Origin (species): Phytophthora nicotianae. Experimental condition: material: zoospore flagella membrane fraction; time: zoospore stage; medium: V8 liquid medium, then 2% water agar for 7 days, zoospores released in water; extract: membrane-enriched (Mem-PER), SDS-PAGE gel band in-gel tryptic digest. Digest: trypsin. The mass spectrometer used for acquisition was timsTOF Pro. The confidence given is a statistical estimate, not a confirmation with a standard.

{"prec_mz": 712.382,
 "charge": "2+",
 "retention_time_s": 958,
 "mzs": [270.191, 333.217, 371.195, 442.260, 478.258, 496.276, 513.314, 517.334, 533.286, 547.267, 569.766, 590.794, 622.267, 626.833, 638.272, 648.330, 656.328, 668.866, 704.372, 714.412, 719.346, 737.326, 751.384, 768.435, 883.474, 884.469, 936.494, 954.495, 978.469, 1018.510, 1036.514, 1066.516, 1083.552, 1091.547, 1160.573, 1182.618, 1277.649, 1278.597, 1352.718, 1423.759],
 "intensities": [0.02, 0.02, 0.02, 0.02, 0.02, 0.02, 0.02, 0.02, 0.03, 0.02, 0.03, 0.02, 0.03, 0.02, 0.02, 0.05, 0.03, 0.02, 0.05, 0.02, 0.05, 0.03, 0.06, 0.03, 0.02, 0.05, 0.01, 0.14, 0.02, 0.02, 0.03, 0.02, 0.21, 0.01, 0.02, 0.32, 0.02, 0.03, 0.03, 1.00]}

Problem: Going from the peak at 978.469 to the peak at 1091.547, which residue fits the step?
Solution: The interval measures 113.078 and matches leucine or isoleucine (L/I), residue mass 113.084.

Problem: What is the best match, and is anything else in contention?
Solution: {"AGIVEADNHALSVK": "99%"}

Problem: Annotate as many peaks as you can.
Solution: 333.217 y3 | 517.334 y5 | 656.328 b7 | 768.435 y7 | 883.474 y8 | 936.494 y9-H2O | 954.495 y9 | 978.469 b10 | 1066.516 y10-NH3 | 1083.552 y10 | 1091.547 b11 | 1160.573 b12-H2O | 1182.618 y11 | 1277.649 b13 | 1352.718 y13 | 1423.759 prec

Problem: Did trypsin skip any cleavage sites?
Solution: No missed cleavages.

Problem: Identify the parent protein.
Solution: Succinate dehydrogenase [ubiquinone] cytochrome b small subunit (L914_20170, W2FR10), residues 46 to 59; the same sequence is also encoded elsewhere (other genes: 1).